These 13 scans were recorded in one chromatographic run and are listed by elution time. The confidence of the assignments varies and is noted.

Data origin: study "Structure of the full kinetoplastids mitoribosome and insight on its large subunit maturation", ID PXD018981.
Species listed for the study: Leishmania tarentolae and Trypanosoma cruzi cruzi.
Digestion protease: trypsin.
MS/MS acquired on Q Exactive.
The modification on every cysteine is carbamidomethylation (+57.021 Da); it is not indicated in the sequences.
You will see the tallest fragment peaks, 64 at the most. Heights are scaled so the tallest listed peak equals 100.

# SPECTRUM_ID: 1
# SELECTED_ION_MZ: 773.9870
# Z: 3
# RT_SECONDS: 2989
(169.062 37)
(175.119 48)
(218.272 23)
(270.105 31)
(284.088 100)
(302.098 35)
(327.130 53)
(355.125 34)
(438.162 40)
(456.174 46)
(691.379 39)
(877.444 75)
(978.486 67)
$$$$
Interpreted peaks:
284.088 → b3-H2O
877.444 → y9
978.486 → y10
175.119 → y1
456.174 → b5-H2O
691.379 → y7
169.062 → b2-H2O
302.098 → b3
355.125 → b4-H2O
Top hit: EGDATGEEDDEGHTGEGTSSALR
Estimated confidence: uncertain
Observed mass: 2318.939 Da

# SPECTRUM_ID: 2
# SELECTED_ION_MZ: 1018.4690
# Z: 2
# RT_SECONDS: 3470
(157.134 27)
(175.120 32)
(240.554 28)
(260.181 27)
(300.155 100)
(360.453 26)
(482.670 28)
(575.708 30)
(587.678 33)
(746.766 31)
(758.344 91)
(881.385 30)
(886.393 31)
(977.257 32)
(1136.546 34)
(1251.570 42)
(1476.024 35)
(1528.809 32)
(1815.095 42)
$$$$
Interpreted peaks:
300.155 → b3
758.344 → y6
1251.570 → y10
1136.546 → y9
175.120 → y1
886.393 → y7
Top hit: IDAIEENDHLQHTESER
Estimated confidence: probable
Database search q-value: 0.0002
Species: Leishmania tarentolae
Observed mass: 2034.923 Da

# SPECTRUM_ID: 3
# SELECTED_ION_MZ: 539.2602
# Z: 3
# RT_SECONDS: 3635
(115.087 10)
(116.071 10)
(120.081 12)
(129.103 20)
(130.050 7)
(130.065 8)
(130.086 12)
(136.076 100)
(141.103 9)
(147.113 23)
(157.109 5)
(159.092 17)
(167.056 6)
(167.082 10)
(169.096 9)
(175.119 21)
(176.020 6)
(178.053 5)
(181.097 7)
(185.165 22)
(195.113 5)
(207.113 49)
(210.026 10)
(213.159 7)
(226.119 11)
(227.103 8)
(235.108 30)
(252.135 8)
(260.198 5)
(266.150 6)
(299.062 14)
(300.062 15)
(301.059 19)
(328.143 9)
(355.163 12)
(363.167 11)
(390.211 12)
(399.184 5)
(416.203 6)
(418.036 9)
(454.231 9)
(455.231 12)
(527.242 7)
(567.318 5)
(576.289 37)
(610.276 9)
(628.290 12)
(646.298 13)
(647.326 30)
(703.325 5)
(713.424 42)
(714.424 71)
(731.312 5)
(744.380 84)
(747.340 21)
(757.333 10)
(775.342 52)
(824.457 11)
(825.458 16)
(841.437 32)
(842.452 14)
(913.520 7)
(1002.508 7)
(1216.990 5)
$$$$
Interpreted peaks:
744.380 → y6
775.342 → b6
576.289 → y4
841.437 → y7
647.326 → y5
175.119 → y1
159.092 → imm W
646.298 → b5
628.290 → b5-H2O
390.211 → y3
757.333 → b6-H2O
527.242 → b4-H2O
266.150 → internal PPA
399.184 → b3-H2O
157.109 → y1-H2O
Top hit: EMRQTEPPAWSQR
Estimated confidence: secure
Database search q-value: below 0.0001
Species: Leishmania tarentolae
Observed mass: 1614.759 Da

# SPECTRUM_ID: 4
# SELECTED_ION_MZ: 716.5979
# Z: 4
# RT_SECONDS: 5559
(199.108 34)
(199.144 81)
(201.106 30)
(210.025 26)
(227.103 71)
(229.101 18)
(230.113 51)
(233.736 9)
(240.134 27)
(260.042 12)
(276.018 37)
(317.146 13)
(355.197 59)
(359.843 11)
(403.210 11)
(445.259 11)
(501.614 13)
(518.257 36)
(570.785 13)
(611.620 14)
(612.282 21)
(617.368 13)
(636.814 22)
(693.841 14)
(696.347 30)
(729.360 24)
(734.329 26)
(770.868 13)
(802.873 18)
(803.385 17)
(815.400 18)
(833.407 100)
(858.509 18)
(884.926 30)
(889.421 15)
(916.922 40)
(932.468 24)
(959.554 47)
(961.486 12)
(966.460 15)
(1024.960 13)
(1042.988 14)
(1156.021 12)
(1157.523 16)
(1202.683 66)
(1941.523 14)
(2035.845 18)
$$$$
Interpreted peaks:
199.144 → b2
355.197 → internal PEK
916.922 → y15^2+
518.257 → internal PEKY
696.347 → y5
884.926 → y15-CH4SO^2+
729.360 → y12^2+
932.468 → b8
636.814 → y10^2+
802.873 → y13^2+
1157.523 → b20-NH3^2+
966.460 → y16^2+
693.841 → y11^2+
611.620 → y15^3+
1156.021 → y19^2+
Top hit: VVPEKYTDVPMM[Oxidation]ANPARHDYMNIR
Estimated confidence: probable
Not ruled out: VVPEKYTDVPM[Oxidation]MANPARHDYMNIR, outside chance
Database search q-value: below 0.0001
Species: Leishmania tarentolae
Observed mass: 2862.362 Da

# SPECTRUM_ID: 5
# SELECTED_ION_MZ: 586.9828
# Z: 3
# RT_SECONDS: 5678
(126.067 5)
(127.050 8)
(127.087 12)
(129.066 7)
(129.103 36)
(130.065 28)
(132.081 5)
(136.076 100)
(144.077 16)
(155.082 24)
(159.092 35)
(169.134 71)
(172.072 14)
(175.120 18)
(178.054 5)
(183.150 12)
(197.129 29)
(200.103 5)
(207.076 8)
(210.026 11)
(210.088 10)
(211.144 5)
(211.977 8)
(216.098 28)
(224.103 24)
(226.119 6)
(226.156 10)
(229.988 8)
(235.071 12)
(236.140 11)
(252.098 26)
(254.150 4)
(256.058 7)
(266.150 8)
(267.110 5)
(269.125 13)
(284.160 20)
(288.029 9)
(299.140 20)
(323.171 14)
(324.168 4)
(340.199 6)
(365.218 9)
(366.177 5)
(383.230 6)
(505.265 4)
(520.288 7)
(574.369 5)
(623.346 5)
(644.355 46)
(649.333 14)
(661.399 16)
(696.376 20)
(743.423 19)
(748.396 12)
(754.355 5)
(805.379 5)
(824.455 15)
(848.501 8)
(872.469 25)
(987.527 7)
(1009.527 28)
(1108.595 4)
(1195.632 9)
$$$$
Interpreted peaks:
644.355 → y5
1009.527 → y8
252.098 → b3-NH3
872.469 → y7
284.160 → internal PVS
696.376 → y12^2+
743.423 → y6
175.120 → y1
144.077 → a2
172.072 → b2
649.333 → internal PVSVHE
269.125 → b3
1195.632 → y10
266.150 → internal PVS-H2O
520.288 → internal PVSVH
383.230 → internal VPVS
366.177 → internal VHE
254.150 → internal GPV
1108.595 → y9
505.265 → y8^2+
324.168 → internal SVH
Top hit: NGPVPVSVHEVPLMQR
Estimated confidence: secure
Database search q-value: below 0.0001
Species: Leishmania tarentolae
Observed mass: 1757.927 Da

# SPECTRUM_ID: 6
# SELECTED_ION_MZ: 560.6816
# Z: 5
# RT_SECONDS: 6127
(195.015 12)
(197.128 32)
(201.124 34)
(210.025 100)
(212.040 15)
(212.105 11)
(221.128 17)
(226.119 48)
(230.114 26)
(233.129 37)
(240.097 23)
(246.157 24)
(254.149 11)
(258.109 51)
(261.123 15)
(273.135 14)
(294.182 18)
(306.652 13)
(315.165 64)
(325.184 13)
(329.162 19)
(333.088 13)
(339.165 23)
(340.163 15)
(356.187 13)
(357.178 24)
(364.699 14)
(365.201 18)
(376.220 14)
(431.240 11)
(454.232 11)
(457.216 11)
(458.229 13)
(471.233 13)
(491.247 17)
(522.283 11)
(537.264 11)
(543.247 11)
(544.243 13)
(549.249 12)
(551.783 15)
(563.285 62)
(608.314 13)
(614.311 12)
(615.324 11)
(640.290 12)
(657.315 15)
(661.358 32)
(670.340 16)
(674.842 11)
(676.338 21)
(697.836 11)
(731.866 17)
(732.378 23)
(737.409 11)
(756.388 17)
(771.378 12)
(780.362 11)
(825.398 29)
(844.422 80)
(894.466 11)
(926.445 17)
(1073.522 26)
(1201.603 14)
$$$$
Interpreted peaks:
844.422 → y13^2+
563.285 → y13^3+
825.398 → y6
230.114 → y5^3+
1073.522 → y8
357.178 → internal VQE
339.165 → internal VQE-H2O
329.162 → b5^2+
294.182 → y2
731.866 → y11^2+
756.388 → b6
926.445 → y7
670.340 → y5-H2O
657.315 → b5
340.163 → internal PQN
1201.603 → y9
325.184 → internal PVQ
640.290 → b5-NH3
674.842 → y10^2+
537.264 → y8^2+
431.240 → y3
454.232 → internal PVQE
543.247 → b4-NH3
615.324 → internal PQNFK
Top hit: MKNWPVQEVPQNFKFTHEQHFK
Estimated confidence: secure
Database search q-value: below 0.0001
Species: Leishmania tarentolae
Observed mass: 2798.372 Da

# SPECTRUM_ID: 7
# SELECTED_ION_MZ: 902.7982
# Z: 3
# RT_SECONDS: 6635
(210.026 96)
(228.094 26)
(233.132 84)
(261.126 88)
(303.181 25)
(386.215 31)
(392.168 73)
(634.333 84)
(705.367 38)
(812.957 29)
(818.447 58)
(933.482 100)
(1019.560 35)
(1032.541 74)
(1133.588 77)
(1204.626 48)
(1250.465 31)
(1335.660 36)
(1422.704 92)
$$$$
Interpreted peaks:
933.482 → y8
1422.704 → y13
634.333 → y5
1133.588 → y10
1032.541 → y9
818.447 → y7
1204.626 → y11
705.367 → y6
1335.660 → y12
1019.560 → b11
Top hit: ILGSHGAGLVNHQSMATVDIAPNFTR
Estimated confidence: probable
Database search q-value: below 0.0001
Species: Leishmania tarentolae
Observed mass: 2705.373 Da

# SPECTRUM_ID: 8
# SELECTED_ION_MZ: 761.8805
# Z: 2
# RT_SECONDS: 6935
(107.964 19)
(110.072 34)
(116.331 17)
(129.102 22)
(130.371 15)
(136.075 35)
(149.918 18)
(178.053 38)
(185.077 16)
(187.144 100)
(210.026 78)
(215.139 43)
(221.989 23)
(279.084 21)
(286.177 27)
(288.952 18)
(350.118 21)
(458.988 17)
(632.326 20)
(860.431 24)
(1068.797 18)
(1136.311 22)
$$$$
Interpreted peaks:
187.144 → a2
215.139 → b2
286.177 → b3
860.431 → y8
129.102 → y1-H2O
350.118 → internal AMM[Oxidation]
632.326 → y6
Top hit: TIAMM[Oxidation]VIDAADVEK
Estimated confidence: favoured
Not ruled out: TIAM[Oxidation]MVIDAADVEK, outside chance
Species: Leishmania tarentolae
Observed mass: 1521.746 Da

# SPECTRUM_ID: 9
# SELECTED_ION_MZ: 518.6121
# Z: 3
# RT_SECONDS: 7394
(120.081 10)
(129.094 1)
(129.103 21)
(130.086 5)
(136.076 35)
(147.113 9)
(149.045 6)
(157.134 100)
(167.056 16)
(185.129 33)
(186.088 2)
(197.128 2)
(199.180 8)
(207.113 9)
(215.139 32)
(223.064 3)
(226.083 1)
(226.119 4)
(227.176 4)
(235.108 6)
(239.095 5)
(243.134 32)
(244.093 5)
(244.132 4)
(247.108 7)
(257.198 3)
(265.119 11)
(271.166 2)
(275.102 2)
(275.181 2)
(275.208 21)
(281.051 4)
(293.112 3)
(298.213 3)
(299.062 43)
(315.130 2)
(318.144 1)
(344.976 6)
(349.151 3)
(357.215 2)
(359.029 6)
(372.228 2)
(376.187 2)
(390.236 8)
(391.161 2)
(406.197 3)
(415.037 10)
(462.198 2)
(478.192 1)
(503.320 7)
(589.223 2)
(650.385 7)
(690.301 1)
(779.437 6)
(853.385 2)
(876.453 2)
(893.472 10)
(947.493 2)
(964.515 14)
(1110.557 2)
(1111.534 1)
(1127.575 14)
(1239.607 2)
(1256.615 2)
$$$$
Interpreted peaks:
157.134 → a2
136.076 → imm Y
185.129 → b2
215.139 → internal LE-CO
243.134 → internal LE
275.208 → y2
129.103 → y1-H2O
1127.575 → y9
964.515 → y8
265.119 → internal EY-CO
120.081 → imm F
893.472 → y7
147.113 → y1
207.113 → internal YA-CO
199.180 → internal LL-CO
390.236 → y3
650.385 → y5
503.320 → y4
235.108 → internal YA
779.437 → y6
130.086 → y1-NH3
244.093 → internal NE
244.132 → internal DK
227.176 → internal LL
406.197 → internal LEY
293.112 → internal EY
298.213 → b3
349.151 → internal YAN
257.198 → y2-H2O
186.088 → internal AN
876.453 → y7-NH3
391.161 → internal NEF
1256.615 → y10
315.130 → internal ANE
1110.557 → y9-NH3
372.228 → y3-H2O
947.493 → y8-NH3
275.102 → internal EY-H2O
462.198 → internal ANEF
376.187 → internal FLD
357.215 → internal LDK
478.192 → internal EYAN
226.083 → internal NE-H2O
Top hit: ALLEYANEFLDKK
Estimated confidence: secure
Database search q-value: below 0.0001
Species: Leishmania tarentolae
Observed mass: 1552.814 Da

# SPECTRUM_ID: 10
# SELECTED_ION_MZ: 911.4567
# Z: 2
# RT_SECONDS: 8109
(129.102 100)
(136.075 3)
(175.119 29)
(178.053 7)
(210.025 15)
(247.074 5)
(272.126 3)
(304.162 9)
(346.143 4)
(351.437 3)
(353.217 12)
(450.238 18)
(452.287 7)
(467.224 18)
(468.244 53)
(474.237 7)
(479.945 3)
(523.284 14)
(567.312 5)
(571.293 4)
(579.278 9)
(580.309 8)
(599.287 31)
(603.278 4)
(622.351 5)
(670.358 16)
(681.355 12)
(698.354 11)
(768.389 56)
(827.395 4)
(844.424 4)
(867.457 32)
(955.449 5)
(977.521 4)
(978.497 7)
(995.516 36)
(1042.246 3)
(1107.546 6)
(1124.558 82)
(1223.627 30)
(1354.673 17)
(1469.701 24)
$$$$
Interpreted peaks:
1124.558 → y9
768.389 → y6
468.244 → b4
995.516 → y8
867.457 → y7
599.287 → b5
1223.627 → y10
175.119 → y1
1469.701 → y12
450.238 → b4-H2O
467.224 → y3
1354.673 → y11
670.358 → a6
681.355 → y5
353.217 → b3
698.354 → b6
304.162 → y2
580.309 → y4
978.497 → y8-NH3
474.237 → internal KDMV
955.449 → b8
247.074 → internal DM
346.143 → internal DMV
827.395 → b7
571.293 → a5
136.075 → imm Y
Top hit: [Gln->pyro-Glu]-QLKDMVEQVSTLYER
Estimated confidence: secure
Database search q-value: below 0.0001
Species: Leishmania tarentolae
Observed mass: 1820.899 Da

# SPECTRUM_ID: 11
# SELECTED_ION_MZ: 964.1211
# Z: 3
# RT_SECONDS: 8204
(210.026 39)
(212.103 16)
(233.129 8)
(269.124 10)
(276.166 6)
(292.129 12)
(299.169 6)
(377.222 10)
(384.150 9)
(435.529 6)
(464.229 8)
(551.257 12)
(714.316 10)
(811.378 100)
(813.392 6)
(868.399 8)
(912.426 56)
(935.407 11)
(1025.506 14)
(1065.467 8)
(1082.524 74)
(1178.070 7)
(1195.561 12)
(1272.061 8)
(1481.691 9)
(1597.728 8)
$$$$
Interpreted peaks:
811.378 → y7
1082.524 → y10
912.426 → y8
212.103 → internal PN
1025.506 → y9
1195.561 → b11
551.257 → y5
292.129 → b3
935.407 → b9
714.316 → y6
269.124 → internal GPN
384.150 → internal DGPN
1481.691 → y14
1065.467 → b10-NH3
464.229 → y4
299.169 → internal GLQ
276.166 → y2
Top hit: YAGLQDASEFIVDGPNMGLTPYSGMTR
Estimated confidence: probable
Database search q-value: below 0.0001
Species: Leishmania tarentolae
Observed mass: 2889.341 Da

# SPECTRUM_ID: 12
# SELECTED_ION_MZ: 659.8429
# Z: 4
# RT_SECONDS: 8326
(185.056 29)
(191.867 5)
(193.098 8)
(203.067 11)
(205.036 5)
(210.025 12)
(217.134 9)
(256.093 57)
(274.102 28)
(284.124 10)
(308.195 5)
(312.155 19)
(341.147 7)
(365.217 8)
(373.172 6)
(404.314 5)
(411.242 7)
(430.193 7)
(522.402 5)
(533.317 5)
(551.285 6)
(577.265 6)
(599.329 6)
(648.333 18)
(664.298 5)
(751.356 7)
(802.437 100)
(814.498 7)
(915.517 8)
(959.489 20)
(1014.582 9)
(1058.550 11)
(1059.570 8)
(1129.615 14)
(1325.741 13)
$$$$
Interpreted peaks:
802.437 → y6
256.093 → b3-H2O
185.056 → b2-H2O
274.102 → b3
312.155 → internal DPV
1129.615 → y9
1325.741 → y11
203.067 → b2
284.124 → internal PAD
1014.582 → y8
915.517 → y7
365.217 → internal PPLG
341.147 → internal GPAD
411.242 → y3
430.193 → b5
373.172 → b4
551.285 → internal PLGPAD
664.298 → b7
308.195 → internal PPL
Top hit: DSAVGYAPPLGPADPVDVIPFFVHR
Estimated confidence: probable
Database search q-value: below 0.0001
Species: Leishmania tarentolae
Observed mass: 2635.342 Da

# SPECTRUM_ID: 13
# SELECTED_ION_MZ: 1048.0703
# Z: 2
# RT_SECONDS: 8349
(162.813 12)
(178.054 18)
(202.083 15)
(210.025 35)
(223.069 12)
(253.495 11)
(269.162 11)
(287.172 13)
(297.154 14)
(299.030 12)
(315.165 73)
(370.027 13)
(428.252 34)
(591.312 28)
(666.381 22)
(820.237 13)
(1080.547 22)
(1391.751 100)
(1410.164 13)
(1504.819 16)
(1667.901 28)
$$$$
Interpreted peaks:
1391.751 → y13
315.165 → b3
428.252 → b4
591.312 → b5
1667.901 → y15
666.381 → y6
1080.547 → y10
1504.819 → y14
202.083 → b2
297.154 → b3-H2O
287.172 → a3
Top hit: NSLIYLPTLIDADVGTYVK
Estimated confidence: probable
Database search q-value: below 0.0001
Species: Leishmania tarentolae
Observed mass: 2094.126 Da